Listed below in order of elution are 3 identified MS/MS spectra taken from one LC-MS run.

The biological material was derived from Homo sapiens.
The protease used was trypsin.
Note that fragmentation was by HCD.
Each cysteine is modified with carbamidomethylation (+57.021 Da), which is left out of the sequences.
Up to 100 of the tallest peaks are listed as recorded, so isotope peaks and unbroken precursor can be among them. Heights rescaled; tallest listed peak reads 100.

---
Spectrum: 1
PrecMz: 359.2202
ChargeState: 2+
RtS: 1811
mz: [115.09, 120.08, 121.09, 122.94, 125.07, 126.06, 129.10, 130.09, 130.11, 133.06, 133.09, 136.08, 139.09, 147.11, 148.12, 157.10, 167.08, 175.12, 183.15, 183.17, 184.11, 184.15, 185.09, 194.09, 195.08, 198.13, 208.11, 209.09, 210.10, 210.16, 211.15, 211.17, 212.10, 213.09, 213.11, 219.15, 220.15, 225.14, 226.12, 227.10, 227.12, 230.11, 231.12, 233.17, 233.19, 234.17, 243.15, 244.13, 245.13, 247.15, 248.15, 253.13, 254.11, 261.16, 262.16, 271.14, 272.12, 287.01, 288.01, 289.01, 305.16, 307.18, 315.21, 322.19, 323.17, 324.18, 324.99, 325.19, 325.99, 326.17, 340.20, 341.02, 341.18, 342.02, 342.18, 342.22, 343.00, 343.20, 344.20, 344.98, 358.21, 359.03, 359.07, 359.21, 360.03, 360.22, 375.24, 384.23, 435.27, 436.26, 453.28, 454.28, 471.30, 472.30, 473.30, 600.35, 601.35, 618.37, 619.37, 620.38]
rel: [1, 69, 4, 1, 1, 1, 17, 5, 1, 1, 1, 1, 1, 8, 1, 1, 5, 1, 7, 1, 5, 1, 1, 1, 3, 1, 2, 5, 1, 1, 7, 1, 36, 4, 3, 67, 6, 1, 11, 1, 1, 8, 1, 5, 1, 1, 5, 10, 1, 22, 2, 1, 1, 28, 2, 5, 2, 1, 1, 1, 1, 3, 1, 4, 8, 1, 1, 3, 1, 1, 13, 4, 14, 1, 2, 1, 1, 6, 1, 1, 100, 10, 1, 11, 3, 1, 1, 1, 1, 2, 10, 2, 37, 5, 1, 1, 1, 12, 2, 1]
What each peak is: 147.11 y1, 261.16 y2, 471.30 y4, 618.37 y5, 247.15 b2, 129.10 y1-H2O, 130.09 y1-NH3, 243.15 y2-H2O, 244.13 y2-NH3, 340.20 y3-H2O, 341.18 y3-NH3, 453.28 y4-H2O, 342.22 b3-H2O, 219.15 a2, 183.15 int LP-CO, 184.11 int PN-CO, 211.15 int LP, 212.10 int PN, 325.19 int LPN, 120.08 immonium F, 121.09 immonium F isotope, 130.11 y1-H2O isotope, 148.12 y1 isotope, 184.15 int LP-CO isotope, 213.11 int PN isotope, 220.15 a2 isotope, 245.13 y2-NH3 isotope, 248.15 b2 isotope, 262.16 y2 isotope, 342.18 y3-NH3 isotope, 472.30 y4 isotope, 473.30 y4 2nd isotope, 619.37 y5 isotope
Match: VFLPNK
Confidence in the match: 0.90
Theoretical neutral mass: 716.4221 Da; Backbone bonds with an ion: 4 of 5; Order taken from the database: L3-P4

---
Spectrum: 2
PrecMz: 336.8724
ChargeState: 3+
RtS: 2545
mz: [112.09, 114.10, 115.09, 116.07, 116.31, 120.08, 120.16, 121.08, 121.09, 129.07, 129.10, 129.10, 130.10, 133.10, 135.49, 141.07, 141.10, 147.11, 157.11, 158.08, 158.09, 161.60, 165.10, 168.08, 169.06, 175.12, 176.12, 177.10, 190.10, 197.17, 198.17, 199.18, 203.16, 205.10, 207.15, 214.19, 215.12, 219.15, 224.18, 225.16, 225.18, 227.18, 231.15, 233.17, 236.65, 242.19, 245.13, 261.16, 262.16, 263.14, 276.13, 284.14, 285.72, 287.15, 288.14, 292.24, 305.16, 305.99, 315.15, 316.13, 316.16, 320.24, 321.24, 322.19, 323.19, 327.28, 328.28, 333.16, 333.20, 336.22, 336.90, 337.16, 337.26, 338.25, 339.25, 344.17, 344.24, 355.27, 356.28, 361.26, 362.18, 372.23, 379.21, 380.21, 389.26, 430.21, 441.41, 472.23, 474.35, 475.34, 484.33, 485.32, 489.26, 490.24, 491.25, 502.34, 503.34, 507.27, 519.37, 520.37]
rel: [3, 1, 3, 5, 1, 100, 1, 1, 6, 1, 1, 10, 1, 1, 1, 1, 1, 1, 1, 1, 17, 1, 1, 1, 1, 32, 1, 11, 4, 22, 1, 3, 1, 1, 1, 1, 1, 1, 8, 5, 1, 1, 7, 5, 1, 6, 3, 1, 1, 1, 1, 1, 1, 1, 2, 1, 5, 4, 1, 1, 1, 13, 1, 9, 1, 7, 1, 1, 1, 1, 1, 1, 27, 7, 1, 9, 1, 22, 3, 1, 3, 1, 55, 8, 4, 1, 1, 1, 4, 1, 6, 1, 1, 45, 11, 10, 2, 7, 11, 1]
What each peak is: 175.12 y1, 322.19 y2, 161.60 y2^2, 379.21 y3, 507.27 y4, 242.19 b2, 355.27 b3, 502.34 b4, 157.11 y1-H2O, 158.09 y1-NH3, 305.16 y2-NH3, 362.18 y3-NH3, 489.26 y4-H2O, 490.24 y4-NH3, 224.18 b2-H2O, 225.16 b2-NH3, 484.33 b4-H2O, 214.19 a2, 327.28 a3, 474.35 a4, 177.10 int GF-CO, 199.18 int LL-CO, 205.10 int GF, 227.18 int LL, 233.17 int LF-CO, 261.16 int LF, 276.13 int FQ, 333.16 int FQG, 112.09 immonium R-NH3, 120.08 immonium F, 121.09 immonium F isotope, 176.12 y1 isotope, 225.18 b2-H2O isotope, 323.19 y2 isotope, 328.28 a3 isotope, 356.28 b3 isotope, 380.21 y3 isotope, 491.25 y4-NH3 isotope, 503.34 b4 isotope
Match: KLLFQGFR
Confidence in the match: 0.99
Theoretical neutral mass: 1007.5916 Da; Backbone bonds with an ion: 6 of 7; Source protein: Serine/threonine-protein kinase B-raf (BRAF, P15056); Species: Homo sapiens; Order taken from the database: K1-L2

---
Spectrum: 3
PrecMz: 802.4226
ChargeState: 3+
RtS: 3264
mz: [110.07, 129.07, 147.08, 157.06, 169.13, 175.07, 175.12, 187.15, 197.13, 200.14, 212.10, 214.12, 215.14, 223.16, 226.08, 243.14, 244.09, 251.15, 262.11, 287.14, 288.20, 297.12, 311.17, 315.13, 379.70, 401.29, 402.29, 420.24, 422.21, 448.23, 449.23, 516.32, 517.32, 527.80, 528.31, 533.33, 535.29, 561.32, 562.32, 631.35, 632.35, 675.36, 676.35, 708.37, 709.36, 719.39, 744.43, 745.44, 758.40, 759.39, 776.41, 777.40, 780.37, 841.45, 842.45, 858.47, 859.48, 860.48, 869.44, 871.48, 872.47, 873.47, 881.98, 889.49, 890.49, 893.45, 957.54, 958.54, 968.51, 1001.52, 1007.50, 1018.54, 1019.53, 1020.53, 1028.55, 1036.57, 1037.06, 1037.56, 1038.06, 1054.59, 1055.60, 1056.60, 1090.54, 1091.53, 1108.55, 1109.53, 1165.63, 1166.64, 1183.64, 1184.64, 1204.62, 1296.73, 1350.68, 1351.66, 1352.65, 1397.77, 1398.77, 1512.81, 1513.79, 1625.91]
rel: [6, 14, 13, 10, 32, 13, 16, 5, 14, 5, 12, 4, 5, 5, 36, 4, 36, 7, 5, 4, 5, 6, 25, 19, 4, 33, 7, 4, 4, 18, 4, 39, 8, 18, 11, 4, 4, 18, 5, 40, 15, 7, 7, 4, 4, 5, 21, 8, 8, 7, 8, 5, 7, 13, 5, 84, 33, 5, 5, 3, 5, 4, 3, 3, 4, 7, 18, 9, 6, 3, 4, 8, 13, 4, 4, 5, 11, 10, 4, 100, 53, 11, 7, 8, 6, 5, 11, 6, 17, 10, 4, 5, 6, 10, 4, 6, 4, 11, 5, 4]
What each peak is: 175.12 y1, 288.20 y2, 401.29 y3, 516.32 y4, 631.35 y5, 744.43 y6, 858.47 y7, 957.54 y8, 1054.59 y9, 527.80 y9^2, 1183.64 y10, 1296.73 y11, 1397.77 y12, 1036.57 y18^2, 175.07 b2, 262.11 b3, 780.37 b8, 893.45 b9, 1007.50 b10, 1108.55 b11, 1350.68 b13, 841.45 y7-NH3, 1165.63 y10-H2O, 872.47 y15-H2O^2, 157.06 b2-H2O, 244.09 b3-H2O, 315.13 b4-H2O, 1090.54 b11-H2O, 147.08 a2, 169.13 int PV-CO, 187.15 int TI-CO, 197.13 int PV, 212.10 int PN, 214.12 int NV, 215.14 int TI, 223.16 int HI-CO, 243.14 int IE, 251.15 int HI, 311.17 int PNV, 448.23 int PNVH, 561.32 int PNVHI, 675.36 int PNVHIN, 110.07 immonium H, 402.29 y3 isotope, 449.23 int PNVH isotope, 517.32 y4 isotope, 528.31 y9^2 isotope, 562.32 int PNVHI isotope, 632.35 y5 isotope, 745.44 y6 isotope, 842.45 y7-NH3 isotope, 859.48 y7 isotope, 860.48 y7 2nd isotope, 958.54 y8 isotope, 1055.60 y9 isotope, 1056.60 y9 2nd isotope, 1091.53 b11-H2O isotope, 1166.64 y10-H2O isotope, 1184.64 y10 isotope, 1398.77 y12 isotope
Match: SSSAPNVHINTIEPVNIDDLIR via the M+1 peak
Confidence in the match: 0.85
Runners-up: other - 0.15
Theoretical neutral mass: 2403.2394 Da; Backbone bonds with an ion: 17 of 21; Source protein: Serine/threonine-protein kinase B-raf (BRAF, P15056); Species: Homo sapiens; Order taken from the database: P5-H8